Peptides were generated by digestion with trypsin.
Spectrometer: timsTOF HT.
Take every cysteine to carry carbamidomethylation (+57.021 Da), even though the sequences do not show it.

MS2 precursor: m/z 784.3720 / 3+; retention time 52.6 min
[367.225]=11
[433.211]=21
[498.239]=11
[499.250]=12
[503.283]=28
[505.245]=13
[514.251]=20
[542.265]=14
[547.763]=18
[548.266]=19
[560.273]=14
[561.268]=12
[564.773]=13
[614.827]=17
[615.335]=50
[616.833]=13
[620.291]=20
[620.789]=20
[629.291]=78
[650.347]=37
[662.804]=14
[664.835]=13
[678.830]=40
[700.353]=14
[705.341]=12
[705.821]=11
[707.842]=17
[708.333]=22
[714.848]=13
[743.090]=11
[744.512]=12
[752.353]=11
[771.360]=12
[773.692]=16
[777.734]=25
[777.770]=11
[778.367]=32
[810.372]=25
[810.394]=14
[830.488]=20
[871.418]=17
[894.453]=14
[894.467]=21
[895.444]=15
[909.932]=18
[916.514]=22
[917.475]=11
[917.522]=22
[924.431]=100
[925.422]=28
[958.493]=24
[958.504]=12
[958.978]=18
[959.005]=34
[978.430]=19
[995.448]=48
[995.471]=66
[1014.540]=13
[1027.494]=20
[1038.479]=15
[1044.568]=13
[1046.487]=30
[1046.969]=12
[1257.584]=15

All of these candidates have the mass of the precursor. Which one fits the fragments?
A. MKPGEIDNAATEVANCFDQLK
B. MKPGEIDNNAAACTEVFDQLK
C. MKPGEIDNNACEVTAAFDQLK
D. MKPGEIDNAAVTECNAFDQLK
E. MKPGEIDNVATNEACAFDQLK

Answer: A (MKPGEIDNAATEVANCFDQLK). Tally of matched b and y ions: 16 for A, 4 for B, 4 for C, 10 for D and 4 for E.

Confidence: 99%
Peak identities: 498.24 -> y8^2+ | 503.28 -> y4 | 505.25 -> b10-H2O^2+ | 514.25 -> b10^2+ | 547.76 -> y9^2+ | 548.27 -> y9^2+ isotope | 564.77 -> b11^2+ | 620.29 -> b12-H2O^2+ | 620.79 -> b12-NH3^2+ | 629.29 -> b12^2+ | 650.35 -> y5 | 662.80 -> y11^2+ | 678.83 -> b13^2+ | 705.34 -> b14-H2O^2+ | 705.82 -> b14-NH3^2+ | 771.36 -> b7 | 778.37 -> precursor-H2O^3+ | 810.37 -> y6 | 924.43 -> y7 | 978.43 -> y8-NH3 | 995.47 -> y8 | 1027.49 -> b10 | 1046.49 -> y19^2+ | 1257.58 -> b12